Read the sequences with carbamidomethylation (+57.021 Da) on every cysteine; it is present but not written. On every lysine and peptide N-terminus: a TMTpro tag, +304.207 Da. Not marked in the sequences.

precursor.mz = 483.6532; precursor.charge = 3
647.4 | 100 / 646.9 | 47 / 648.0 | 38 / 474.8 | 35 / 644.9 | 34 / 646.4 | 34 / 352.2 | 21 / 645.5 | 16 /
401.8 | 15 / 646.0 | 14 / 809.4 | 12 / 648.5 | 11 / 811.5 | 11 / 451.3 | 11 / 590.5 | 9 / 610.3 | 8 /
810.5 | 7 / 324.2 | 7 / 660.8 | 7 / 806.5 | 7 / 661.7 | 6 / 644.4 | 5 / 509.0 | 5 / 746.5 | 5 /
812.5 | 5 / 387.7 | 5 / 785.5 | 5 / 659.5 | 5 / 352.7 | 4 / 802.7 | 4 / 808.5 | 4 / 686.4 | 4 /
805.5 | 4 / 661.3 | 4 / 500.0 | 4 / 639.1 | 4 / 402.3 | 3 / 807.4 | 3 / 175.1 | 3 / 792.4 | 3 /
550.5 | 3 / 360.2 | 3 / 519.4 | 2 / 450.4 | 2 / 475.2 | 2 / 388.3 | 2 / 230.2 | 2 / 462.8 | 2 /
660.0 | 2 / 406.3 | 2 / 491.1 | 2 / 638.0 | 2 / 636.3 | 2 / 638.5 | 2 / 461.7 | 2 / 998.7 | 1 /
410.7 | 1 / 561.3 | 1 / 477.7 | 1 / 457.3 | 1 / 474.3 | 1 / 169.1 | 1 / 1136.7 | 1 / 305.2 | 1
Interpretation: RIEVPVK, 99%
Modifications: only the fixed ones
Formula: C54[13C]14H119N13[15N]4O16
Mass error: +0.4 ppm
Bonds covered: 4 of 6
Precursor neutral mass: 1447.938 Da
Peaks accounted for: 324.2: y3^2, 352.2: b3^2, 401.8: b4^2, 450.4: b5^2, 451.3: y1, 500.0: b6^2, 550.5: y2, 647.4: y3, 686.4: b3-NH3, 746.5: y4, 785.5: b4-NH3, 802.7: b4, 998.7: b6

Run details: Sample origin: Streptomyces formicae. Recorded for this sample: material: whole-cell biomass; medium: SFM agar; time: 5 days growth. Enzyme: trypsin. Fragmentation: CID; instrument: Orbitrap Eclipse. Expect fragment mass errors of up to 0.5 m/z.